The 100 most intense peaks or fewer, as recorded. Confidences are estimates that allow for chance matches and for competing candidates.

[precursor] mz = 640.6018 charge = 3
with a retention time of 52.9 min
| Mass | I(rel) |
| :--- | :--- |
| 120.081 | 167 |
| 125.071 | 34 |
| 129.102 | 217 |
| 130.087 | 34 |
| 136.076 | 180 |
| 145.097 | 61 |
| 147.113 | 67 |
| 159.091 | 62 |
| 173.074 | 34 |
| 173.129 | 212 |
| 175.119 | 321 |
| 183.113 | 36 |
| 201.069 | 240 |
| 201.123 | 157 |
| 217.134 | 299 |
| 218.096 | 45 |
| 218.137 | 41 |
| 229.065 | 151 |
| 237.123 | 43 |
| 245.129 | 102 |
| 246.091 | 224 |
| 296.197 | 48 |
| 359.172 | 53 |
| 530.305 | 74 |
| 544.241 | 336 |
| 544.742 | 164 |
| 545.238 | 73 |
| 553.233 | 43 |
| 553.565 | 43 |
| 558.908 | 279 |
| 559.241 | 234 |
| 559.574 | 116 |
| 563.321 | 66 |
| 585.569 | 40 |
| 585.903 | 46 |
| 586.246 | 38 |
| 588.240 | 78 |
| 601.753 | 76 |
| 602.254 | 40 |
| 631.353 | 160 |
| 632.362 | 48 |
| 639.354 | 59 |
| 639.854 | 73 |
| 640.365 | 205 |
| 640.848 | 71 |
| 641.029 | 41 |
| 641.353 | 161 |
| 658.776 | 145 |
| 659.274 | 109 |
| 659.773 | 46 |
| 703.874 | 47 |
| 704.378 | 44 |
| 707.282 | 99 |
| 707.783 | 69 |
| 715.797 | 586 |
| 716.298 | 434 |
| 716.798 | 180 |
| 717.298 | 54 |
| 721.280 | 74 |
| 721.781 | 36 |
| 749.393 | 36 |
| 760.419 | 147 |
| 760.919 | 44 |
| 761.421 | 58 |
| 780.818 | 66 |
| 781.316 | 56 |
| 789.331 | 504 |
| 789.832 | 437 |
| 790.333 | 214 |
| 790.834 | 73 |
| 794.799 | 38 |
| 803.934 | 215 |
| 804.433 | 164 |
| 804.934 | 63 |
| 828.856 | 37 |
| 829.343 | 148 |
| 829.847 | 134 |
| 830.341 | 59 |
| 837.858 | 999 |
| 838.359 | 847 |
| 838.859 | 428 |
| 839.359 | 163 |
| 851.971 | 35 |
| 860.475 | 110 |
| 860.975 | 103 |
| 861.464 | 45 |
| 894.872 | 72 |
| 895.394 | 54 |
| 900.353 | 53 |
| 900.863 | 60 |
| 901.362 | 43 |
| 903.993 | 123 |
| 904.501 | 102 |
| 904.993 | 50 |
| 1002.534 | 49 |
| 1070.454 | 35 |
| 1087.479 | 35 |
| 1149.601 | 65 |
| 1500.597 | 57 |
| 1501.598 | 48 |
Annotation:
120.081	immonium F
136.076	immonium Y
175.119	y1
217.134	internal PF-CO
218.096	a2
218.137	internal PF-CO M+1
229.065	b2-NH3
245.129	internal PF
246.091	b2
359.172	internal NPF
544.241	y8 2+
544.742	y8 2+ M+1
558.908	y13 3+
559.241	y13 3+ M+1
559.574	y13 3+ M+2
586.246	b5-H2O
588.240	internal PFNND
601.753	y9 2+
602.254	y9 2+ M+1
658.776	y10 2+
659.274	y10 2+ M+1
659.773	y10 2+ M+2
707.282	y11-NH3 2+
707.783	y11-NH3 2+ M+1
715.797	y11 2+
716.298	y11 2+ M+1
716.798	y11 2+ M+2
717.298	y11 2+ M+3
780.818	y12-NH3 2+
781.316	y12-NH3 2+ M+1
789.331	y12 2+
789.832	y12 2+ M+1
790.333	y12 2+ M+2
790.834	y12 2+ M+3
828.856	y13-H2O 2+
829.343	y13-NH3 2+
829.847	y13-NH3 2+ M+1
830.341	y13-NH3 2+ M+2
837.858	y13 2+
838.359	y13 2+ M+1
838.859	y13 2+ M+2
839.359	y13 2+ M+3
894.872	y14 2+
1070.454	y8-NH3
1087.479	y8
Interpretation: MNPFNNDYFNGRC[+57.0215]DR
Match confidence: confident
Bond coverage: 8 of 14 | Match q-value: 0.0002 | Measured neutral mass: 1918.784 Da | Stretches of unproven order: Y8-D14

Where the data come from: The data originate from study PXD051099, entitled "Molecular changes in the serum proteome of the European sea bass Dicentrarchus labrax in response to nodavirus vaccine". The sample was sourced from Dicentrarchus labrax. Experimental condition: material: blood serum. Digestion: trypsin. The mass spectrometer was Orbitrap Exploris 480.